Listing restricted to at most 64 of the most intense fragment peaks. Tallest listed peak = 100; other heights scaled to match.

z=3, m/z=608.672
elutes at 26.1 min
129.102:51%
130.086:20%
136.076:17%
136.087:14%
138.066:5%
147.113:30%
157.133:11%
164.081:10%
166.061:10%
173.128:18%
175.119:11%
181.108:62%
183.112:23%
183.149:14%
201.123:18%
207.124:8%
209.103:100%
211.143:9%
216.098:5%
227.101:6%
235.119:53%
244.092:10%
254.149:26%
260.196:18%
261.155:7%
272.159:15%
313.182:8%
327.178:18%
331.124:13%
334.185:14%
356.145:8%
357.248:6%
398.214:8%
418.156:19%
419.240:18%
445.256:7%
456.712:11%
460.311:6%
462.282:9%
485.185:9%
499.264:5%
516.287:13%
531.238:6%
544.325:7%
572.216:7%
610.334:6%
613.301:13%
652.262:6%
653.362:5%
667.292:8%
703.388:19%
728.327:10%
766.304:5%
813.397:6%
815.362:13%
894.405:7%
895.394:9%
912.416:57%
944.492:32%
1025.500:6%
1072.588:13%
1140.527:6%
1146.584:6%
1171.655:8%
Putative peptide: HAPIPHVKPEEESILK (very high)
Modified residues: none
Calculated monoisotopic mass: 1822.9941 Da
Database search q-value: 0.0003
From protein: Ubiquitin ligase-binding protein BUL1 (BUL1, P48524)
Protein positions: 264-279
Organism: Saccharomyces cerevisiae
Order taken from the database: H1-A2, P3-I4, P9-E12, S13-I14
Peak annotations: {"y(1)": 147.113, "y(2)": 260.196, "y(4)": 460.311, "y(8)": 944.492, "y(9)": 1072.588, "y(10)": 1171.655, "y(12)++": 703.388, "b(2)": 209.103, "b(4)": 419.240, "b(5)": 516.287, "b(6)++": 327.178, "y(1)-H2O": 129.102, "y(1)-NH3": 130.086, "a(2)": 181.108, "internal-PHV": 334.185, "internal-PEE": 356.145, "internal-PIPH": 445.256, "internal-PHVK": 462.282, "internal-PEEE": 485.185, "internal-PIPHV": 544.325, "internal-PEEES": 572.216}
Likely also present: LSAISSQDLPSNNTHNK (3+, m/z 609.31): b(2) 201.123, y(2) 261.155, b(3) 272.159, y(3) 398.214, y(4) 499.264, y(5) 613.301

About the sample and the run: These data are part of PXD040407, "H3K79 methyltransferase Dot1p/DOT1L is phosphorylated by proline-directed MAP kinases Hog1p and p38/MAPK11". Taxon: Saccharomyces cerevisiae. Sample conditions: material: purified Dot1p protein (gel band). Digest: trypsin. Instrument = Q Exactive HF.